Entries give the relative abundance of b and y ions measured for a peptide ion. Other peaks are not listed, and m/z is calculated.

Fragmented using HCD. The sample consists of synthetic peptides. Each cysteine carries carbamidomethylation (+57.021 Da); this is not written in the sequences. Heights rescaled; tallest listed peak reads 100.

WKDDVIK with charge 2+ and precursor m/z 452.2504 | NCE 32
147.113 ... 70 <y1>
260.197 ... 34 <y2>
273.121 ... 1 <b4++>
315.182 ... 6 <b2>
359.211 ... 3 <y6++>
359.265 ... 17 <y3>
474.292 ... 19 <y4>
545.235 ... 8 <b4>
589.319 ... 100 <y5>
644.304 ... 15 <b5>
717.414 ... 70 <y6>

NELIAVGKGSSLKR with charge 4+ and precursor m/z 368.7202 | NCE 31
175.119 ... 22 <y1>
244.093 ... 6 <b2>
252.169 ... 2 <y4++>
278.171 ... 6 <y8+++>
295.685 ... 1 <y5++>
303.214 ... 9 <y2>
311.194 ... 9 <y9+++>
324.195 ... 12 <y6++>
334.873 ... 25 <y10+++>
357.177 ... 3 <b3>
372.568 ... 21 <y11+++>
388.243 ... 15 <y7++>
416.298 ... 3 <y3>
416.754 ... 87 <y8++>
466.288 ... 63 <y9++>
501.806 ... 100 <y10++>
503.330 ... 7 <y4>
558.348 ... 12 <y11++>
590.362 ... 7 <y5>
647.383 ... 50 <y6>
649.377 ... 2 <b13++>
775.478 ... 3 <y7>
832.500 ... 17 <y8>

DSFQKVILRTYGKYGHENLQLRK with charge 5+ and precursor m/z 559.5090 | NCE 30
147.113 ... 16 <y1>
203.066 ... 29 <b2>
208.653 ... 3 <y3++>
272.682 ... 3 <y4++>
303.214 ... 10 <y2>
329.224 ... 16 <y5++>
346.533 ... 19 <y8+++>
350.135 ... 3 <b3>
365.540 ... 10 <y9+++>
386.245 ... 13 <y6++>
416.298 ... 74 <y3>
419.895 ... 45 <y10+++>
450.767 ... 19 <y7++>
470.258 ... 6 <b12+++>
478.193 ... 10 <b4>
519.296 ... 100 <y8++>
544.357 ... 55 <y4>
547.807 ... 87 <y9++>
567.310 ... 6 <b14+++>
629.339 ... 58 <y10++>
632.004 ... 29 <b16+++>
657.441 ... 16 <y5>
659.366 ... 42 <y16+++>
675.018 ... 23 <b17+++>
697.060 ... 61 <y17+++>
704.883 ... 10 <b12++>
705.357 ... 23 <b6>
713.032 ... 71 <b18+++>
730.083 ... 48 <y18+++>
750.727 ... 26 <b19+++>
768.930 ... 32 <b13++>
771.484 ... 13 <y6>
772.781 ... 29 <y19+++>
815.468 ... 10 <y20+++>

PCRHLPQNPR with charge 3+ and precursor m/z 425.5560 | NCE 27
175.119 ... 5 <y1>
258.091 ... 1 <b2>
272.172 ... 6 <y2>
276.129 ... 17 <b4++>
306.167 ... 71 <y5++>
332.671 ... 34 <b5++>
362.709 ... 5 <y6++>
381.197 ... 5 <b6++>
386.215 ... 9 <y3>
414.192 ... 8 <b3>
431.238 ... 3 <y7++>
445.227 ... 5 <b7++>
502.248 ... 5 <b8++>
509.289 ... 7 <y8++>
514.273 ... 16 <y4>
551.251 ... 44 <b4>
589.304 ... 38 <y9++>
611.326 ... 100 <y5>
664.335 ... 28 <b5>
724.410 ... 5 <y6>

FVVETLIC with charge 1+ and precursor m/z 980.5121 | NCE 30
179.048 ... 48 <y1>
247.144 ... 100 <b2>
292.133 ... 77 <y2>
346.213 ... 57 <b3>
475.255 ... 32 <b4>
576.303 ... 66 <b5>
689.387 ... 39 <b6>